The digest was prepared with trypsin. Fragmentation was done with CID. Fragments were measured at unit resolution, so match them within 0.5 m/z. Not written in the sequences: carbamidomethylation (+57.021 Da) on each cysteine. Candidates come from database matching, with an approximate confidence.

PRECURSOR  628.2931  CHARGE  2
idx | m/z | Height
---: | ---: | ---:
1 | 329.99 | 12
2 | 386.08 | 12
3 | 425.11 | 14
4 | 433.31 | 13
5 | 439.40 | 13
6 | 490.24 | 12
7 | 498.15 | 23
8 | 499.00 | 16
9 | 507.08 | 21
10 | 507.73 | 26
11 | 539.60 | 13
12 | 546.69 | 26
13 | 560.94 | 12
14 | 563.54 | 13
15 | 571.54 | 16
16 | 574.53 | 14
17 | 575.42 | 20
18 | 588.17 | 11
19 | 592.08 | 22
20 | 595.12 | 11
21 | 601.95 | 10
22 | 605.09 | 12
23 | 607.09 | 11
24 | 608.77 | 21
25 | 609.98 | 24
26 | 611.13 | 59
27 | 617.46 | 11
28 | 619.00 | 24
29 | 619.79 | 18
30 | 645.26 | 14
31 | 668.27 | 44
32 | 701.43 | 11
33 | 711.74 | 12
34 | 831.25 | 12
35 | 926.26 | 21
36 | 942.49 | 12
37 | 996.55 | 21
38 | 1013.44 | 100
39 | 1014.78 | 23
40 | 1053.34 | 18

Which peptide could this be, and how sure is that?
{"IESEEGSVSYR": "99%"}

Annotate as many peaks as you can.
425.11  y(3)
611.13  y(5)
668.27  y(6)
926.26  y(8)
1013.44  y(9)
329.99  b(3)
588.17  b(5)
645.26  b(6)
831.25  b(8)
507.08  y(9)++ or y(4)-NH3